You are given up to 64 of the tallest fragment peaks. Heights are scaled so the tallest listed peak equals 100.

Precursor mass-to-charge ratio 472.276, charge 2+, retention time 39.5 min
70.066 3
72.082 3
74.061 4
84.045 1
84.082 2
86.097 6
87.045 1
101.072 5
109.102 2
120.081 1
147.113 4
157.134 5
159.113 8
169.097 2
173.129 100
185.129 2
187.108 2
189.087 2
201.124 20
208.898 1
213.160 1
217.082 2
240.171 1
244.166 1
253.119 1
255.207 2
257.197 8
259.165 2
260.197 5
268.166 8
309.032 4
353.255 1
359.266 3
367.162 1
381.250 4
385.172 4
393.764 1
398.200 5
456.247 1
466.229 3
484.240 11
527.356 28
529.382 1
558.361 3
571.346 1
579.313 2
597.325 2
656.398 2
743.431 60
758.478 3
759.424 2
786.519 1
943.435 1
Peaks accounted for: 147.113: y1, 260.197: y2, 359.266: y3, 527.356: y5, 656.398: y6, 743.431: y7, 201.124: b2, 74.061: a1, 173.129: a2, 159.113: int VS-CO, 169.097: int PA, 187.108: int VS, 189.087: int SE-CO, 213.160: int VI, 217.082: int SE, 268.166: int PAV, 381.250: int PAVI, 385.172: int SEPA, 70.066: immonium P, 72.082: immonium V, 84.045: immonium E-H2O, 84.082: immonium K-NH3, 86.097: immonium L/I
Top hit: TVSEPAVIK (0.99)
Modified residues: none; Cleavages seen: 6 of 8; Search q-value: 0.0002; Species: Homo sapiens; Order taken from the database: T1-V2, P5-A6

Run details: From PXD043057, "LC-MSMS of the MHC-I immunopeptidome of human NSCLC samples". The sample was obtained from Homo sapiens. Conditions of this sample: material: lung tumor tissue; clinical group: non-small cell lung carcinoma; extract: MHC class I immunoprecipitation (W6/32), eluted peptides. No protease was added before measurement. Measurements were performed with orbitrap as the instrument.